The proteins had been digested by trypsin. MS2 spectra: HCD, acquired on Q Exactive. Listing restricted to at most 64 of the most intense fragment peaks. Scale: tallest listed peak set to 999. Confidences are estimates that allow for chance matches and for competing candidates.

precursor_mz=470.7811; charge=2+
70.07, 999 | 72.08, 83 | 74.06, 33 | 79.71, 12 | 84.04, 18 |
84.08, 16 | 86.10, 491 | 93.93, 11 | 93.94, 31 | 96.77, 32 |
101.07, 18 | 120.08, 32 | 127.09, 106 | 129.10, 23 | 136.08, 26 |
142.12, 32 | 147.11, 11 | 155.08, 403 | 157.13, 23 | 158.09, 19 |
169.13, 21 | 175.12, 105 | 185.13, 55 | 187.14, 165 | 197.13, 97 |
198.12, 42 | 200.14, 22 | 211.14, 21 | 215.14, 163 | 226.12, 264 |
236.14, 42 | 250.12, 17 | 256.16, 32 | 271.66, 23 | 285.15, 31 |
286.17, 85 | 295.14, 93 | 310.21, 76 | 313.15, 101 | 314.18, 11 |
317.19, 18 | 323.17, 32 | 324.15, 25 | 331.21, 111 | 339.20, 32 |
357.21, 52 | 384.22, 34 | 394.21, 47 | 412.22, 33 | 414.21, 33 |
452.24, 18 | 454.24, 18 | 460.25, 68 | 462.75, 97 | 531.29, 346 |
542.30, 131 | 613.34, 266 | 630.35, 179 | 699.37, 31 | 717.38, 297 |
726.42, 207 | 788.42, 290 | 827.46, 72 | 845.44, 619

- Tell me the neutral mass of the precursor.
  With 1.00728 as the proton mass, (m/z − 1.00728) × 2 = 939.548 Da.

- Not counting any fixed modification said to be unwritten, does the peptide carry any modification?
  No reportable modification.

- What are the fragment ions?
  175.12	y1
317.19	y3
236.14	y5^2
542.30	y6
271.66	y6^2
613.34	y7
726.42	y8
215.14	b2
158.09	y1-17
454.24	y5-17
197.13	b2-18
310.21	b3-18
187.14	a2
127.09	int. PG-28
155.08	int. PG
157.13	int. IA-28
185.13	int. IA
226.12	int. APG
256.16	int. IAA
286.17	int. TIA
357.21	int. TIAA
70.07	imm(P)
74.06	imm(T)
86.10	imm(L/I)

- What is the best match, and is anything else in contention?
  ITIAAPGAAR - 99%